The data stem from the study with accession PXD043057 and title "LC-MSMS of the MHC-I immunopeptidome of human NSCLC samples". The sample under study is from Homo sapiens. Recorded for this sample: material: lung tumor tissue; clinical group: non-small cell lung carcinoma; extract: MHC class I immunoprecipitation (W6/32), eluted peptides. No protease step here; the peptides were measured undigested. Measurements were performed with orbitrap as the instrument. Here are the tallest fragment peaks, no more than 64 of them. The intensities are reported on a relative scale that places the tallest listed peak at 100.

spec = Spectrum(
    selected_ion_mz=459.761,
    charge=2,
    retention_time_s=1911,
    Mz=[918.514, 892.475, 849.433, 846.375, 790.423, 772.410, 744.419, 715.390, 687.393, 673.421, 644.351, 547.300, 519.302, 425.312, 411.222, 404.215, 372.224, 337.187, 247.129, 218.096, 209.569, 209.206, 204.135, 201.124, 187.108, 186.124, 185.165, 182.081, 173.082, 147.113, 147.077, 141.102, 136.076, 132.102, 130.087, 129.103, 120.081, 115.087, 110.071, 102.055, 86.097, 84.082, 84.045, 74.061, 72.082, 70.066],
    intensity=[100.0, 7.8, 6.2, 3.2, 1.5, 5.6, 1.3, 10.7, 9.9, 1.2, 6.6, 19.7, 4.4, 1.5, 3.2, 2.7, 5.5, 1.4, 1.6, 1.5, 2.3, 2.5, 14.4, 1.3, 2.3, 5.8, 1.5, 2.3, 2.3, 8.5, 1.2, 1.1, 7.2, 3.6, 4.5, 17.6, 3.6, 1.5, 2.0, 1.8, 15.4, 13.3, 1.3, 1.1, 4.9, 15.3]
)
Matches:
1. GRVSFPAGK 99%
Modifications: none
Chemical formula: C41H67N13O11
Calculated mass: 917.5083 Da
Explained intensity: 76%
Cleavages seen: 4 of 8
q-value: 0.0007
Organism: Homo sapiens
Measured neutral mass: 917.507 Da
Order not shown by the fragments: G1-F5
Identified fragments: 70.066 [immonium P] | 72.082 [immonium V] | 84.082 [immonium K-NH3] | 120.081 [immonium F] | 129.103 [y1-H2O+] | 130.087 [y1-NH3+] | 147.113 [y1+] | 186.124 [y2-H2O+] | 187.108 [y2-NH3+] | 204.135 [y2+] | 372.224 [y4+] | 519.302 [a5+] | 547.300 [b5+] | 644.351 [b6+] | 687.393 [a7+] | 715.390 [b7+] | 744.419 [a8+] | 772.410 [b8+] | 918.514 [precursor+]